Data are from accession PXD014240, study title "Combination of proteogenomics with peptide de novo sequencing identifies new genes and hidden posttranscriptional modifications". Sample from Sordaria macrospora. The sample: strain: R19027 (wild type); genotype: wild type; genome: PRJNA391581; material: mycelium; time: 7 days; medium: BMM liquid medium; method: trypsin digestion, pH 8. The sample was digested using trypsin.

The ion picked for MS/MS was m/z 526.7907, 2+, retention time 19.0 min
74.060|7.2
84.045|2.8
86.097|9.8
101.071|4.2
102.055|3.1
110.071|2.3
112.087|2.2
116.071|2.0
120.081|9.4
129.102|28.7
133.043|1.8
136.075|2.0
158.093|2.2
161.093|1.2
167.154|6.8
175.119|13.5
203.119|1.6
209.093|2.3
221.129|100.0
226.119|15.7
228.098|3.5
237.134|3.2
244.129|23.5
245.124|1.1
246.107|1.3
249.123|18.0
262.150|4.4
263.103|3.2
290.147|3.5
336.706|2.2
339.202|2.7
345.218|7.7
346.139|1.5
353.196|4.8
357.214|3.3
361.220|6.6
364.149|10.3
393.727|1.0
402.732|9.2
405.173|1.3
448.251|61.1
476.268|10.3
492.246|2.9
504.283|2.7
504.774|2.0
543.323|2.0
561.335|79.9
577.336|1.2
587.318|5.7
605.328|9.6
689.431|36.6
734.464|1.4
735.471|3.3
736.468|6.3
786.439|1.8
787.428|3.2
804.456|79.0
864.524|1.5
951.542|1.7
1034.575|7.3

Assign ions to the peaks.
175.119 y1+ +R, 262.150 y2+ +S, 361.220 y3+ +V, 448.251 y4+ +S, 561.335 y5+ +L, 689.431 y6+ +K, 345.218 y6++, 804.456 y7+ +D, 402.732 y7++, 476.268 y8++ +F, 249.123 b2+ +TF, 364.149 b3+ +D, 492.246 b4+ +K, 605.328 b5+ +L, 158.093 y1-NH3+, 245.124 y2-NH3+, 543.323 y5-H2O+, 336.706 y6-NH3++, 786.439 y7-H2O+, 787.428 y7-NH3+, 393.727 y7-H2O++, 346.139 b3-H2O+, 587.318 b5-H2O+, 74.060 a1+, 221.129 a2+, 577.336 a5+, 244.129 int(DK), 263.103 int(FD), 357.214 int(DKL), 504.283 int(FDKL), 86.097 imm(L/I), 112.087 imm(R-NH3), 120.081 imm(F)

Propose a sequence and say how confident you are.
#1 TFDKLSVSR (99%)

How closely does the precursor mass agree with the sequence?
Taking 526.7904 as the calculated m/z, the error equals +0.6 ppm.

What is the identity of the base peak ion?
The peak at m/z 221.129 belongs to a2+, i.e. the first 2 residues (TF), charge 1+, minus CO.